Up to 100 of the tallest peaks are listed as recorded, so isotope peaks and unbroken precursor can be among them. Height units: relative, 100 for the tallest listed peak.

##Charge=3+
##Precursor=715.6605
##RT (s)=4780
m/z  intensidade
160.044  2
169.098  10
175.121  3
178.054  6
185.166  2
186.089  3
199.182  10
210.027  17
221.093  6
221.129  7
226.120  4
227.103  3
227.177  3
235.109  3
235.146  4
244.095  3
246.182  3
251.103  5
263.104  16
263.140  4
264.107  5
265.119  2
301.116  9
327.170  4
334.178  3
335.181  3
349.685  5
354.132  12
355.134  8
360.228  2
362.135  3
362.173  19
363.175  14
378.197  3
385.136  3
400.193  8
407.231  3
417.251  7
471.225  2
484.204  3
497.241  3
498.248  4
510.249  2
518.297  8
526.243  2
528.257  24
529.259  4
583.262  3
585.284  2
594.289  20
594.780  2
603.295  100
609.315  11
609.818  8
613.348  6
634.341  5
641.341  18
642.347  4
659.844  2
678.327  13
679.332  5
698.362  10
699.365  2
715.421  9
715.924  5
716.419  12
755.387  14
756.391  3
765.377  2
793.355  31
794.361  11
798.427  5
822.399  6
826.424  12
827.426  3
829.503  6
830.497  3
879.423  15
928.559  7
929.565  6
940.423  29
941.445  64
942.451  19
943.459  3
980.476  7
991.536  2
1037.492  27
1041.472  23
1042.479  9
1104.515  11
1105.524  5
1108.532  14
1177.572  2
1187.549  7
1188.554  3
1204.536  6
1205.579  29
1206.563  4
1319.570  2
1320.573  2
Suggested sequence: RGADQIGGADYTFDC(+57.02)TGNVK - 99%
PTMs: carbamidomethylation on C15 | Monoisotopic mass: 2143.9593 Da | Precursor error: +0.2 ppm | Explained intensity: 48% | Bond coverage: 15 of 19 | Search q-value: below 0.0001 | Neutral mass: 2143.960 Da | Residues the ladder does not order: R1-D4, V19-K20
Interpreted peaks: b10 (941.45); y7 (793.36); y8 (940.42); b12 (1205.58); b5 (528.26); y9 (1041.47); b10 iso1 (942.45); b6 (641.34); b8 (755.39); y6 (678.33); b9 (826.42); b11 (1104.52); y7 iso1 (794.36); b7 (698.36); y9 iso1 (1042.48); int. GGAD (301.12); b4 (400.19); y5 (518.30); y4 (417.25); b12-H2O (1187.55); a6 (613.35); y10 (1204.54); b7 2+ (349.69); b11 iso1 (1105.52); y6 iso1 (679.33); b6 iso1 (642.35); b5 iso1 (529.26); int. GAD (244.10); int. GGA (186.09); b8 iso1 (756.39); y2 (246.18); b12-H2O iso1 (1188.55); b10 iso2 (943.46); b8 2+ (378.20); b9 iso1 (827.43); y11 (1319.57); a12 (1177.57); y11 iso1 (1320.57); b7 iso1 (699.37); b5-H2O (510.25); b12-NH3 2+ (594.78); y3 (360.23); b10 2+ (471.23)
Likely co-fragmented peptide: LIPAGTGGMMSQIR (2+, m/z 716.37): y1 (175.12); b2 (227.18); y5 (634.34); y6 (765.38); b9 (798.43); y7 (822.40); y8 (879.42); y9 (980.48); y10 (1037.49); y11 (1108.53)

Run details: Peptides were generated by digestion with trypsin. Spectrometer: Q Exactive.